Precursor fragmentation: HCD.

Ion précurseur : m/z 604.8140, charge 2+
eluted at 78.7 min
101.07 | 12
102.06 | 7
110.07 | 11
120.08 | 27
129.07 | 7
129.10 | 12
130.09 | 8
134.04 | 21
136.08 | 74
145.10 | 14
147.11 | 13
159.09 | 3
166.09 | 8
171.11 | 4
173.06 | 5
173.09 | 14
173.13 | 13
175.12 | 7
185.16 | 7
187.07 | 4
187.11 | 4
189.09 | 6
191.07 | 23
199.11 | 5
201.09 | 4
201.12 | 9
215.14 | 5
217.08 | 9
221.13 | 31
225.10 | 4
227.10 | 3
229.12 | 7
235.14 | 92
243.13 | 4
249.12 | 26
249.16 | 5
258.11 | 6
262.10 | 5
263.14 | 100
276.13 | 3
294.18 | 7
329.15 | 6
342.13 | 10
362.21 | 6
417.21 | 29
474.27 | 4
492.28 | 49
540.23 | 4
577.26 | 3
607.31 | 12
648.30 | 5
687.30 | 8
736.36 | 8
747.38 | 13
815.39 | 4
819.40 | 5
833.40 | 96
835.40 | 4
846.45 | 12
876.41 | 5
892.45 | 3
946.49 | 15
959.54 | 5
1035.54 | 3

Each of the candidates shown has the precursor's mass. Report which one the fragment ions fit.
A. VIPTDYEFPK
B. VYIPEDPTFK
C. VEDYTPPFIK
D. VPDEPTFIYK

Option: B; peptide: VYIPEDPTFK.

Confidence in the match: almost certain
Peak annotations: 102.06: E immonium, 120.08: F immonium, 129.10: y1-18, 130.09: y1-17, 136.08: Y immonium, 147.11: y1, 171.11: internal-PT-28, 199.11: internal-PT, 221.13: internal-TF-28, 227.10: internal-PE, 235.14: a2, 249.12: internal-TF, 263.14: b2, 294.18: y2, 342.13: internal-PED, 417.21: y7^2, 474.27: y4-18, 492.28: y4, 540.23: internal-PEDPT, 607.31: y5, 687.30: internal-PEDPTF, 736.36: y6, 815.39: y7-18, 833.40: y7, 946.49: y8